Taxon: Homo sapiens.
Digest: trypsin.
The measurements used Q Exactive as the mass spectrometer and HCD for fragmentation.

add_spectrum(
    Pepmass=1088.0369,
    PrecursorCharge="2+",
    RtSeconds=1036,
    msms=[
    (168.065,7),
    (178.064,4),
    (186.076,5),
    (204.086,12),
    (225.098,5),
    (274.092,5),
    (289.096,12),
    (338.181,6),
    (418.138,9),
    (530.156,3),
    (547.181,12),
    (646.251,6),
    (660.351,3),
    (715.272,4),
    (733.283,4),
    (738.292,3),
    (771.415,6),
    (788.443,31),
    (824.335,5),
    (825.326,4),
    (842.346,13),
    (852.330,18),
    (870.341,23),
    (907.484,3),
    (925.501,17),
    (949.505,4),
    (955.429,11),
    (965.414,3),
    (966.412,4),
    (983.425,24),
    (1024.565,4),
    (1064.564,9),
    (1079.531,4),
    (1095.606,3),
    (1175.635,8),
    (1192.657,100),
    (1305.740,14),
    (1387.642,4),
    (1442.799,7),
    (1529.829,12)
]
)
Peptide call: C(cam)QEEVSHIPAVHPGSFRPK
Confidence in the match: secure
PTMs: carbamidomethylation on C1
Chemical formula: C95H147N29O28S
Theoretical neutral mass: 2174.0691 Da
Explained intensity: 85%
Cleavages seen: 11 of 18
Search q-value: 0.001
Precursor neutral mass: 2174.059 Da
Explained peaks: SH internal at 225.098 | b2 at 289.096 | SHI internal at 338.181 | b3 at 418.138 | b4-NH3 at 530.156 | b4 at 547.181 | b5 at 646.251 | b6-H2O at 715.272 | b6 at 733.283 | y7-NH3 at 771.415 | y7 at 788.443 | a7 at 842.346 | b7-H2O at 852.330 | b7 at 870.341 | y8-H2O at 907.484 | y8 at 925.501 | a8 at 955.429 | b8-H2O at 965.414 | b8 at 983.425 | y9 at 1024.565 | precursor-NH3^2 at 1079.531 | y10 at 1095.606 | y11-NH3 at 1175.635 | y11 at 1192.657 | y12 at 1305.740 | b12 at 1387.642 | y13 at 1442.799 | y14 at 1529.829